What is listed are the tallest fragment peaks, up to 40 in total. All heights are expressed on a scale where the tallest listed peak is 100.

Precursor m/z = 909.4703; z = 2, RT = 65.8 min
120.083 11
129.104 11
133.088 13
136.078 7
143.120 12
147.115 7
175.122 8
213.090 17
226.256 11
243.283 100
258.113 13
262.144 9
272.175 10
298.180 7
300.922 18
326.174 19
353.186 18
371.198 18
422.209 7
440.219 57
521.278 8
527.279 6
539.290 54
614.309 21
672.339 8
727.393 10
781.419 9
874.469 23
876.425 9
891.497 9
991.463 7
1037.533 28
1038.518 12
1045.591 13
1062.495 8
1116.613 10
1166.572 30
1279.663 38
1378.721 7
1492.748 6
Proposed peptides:
1. [Delta:H(2)C(2)]-EGLNVLEYFISSHGAR: strong
PTMs: an acetaldehyde adduct on the N-terminus; Monoisotopic mass: 1816.9108 Da; Precursor mass error: +8.4 ppm; Explained intensity: 53%; Backbone bonds with an ion: 11 of 15; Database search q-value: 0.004; Observed mass: 1816.926 Da
Peak assignments:
immonium F 120.083
immonium Y 136.078
y1 175.122
b2 213.090
a3 298.180
b3 326.174
b4-18 422.209
b4 440.219
b5-18 521.278
y5 527.279
b5 539.290
y6 614.309
y7 727.393
b7 781.419
y8 874.469
y9 1037.533
y10 1166.572
y11 1279.663
y12 1378.721

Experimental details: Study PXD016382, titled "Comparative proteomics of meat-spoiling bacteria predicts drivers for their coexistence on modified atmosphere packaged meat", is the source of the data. The digesting enzyme was trypsin. The mass spectrometer used was Q Exactive HF-X, with HCD as the fragmentation method.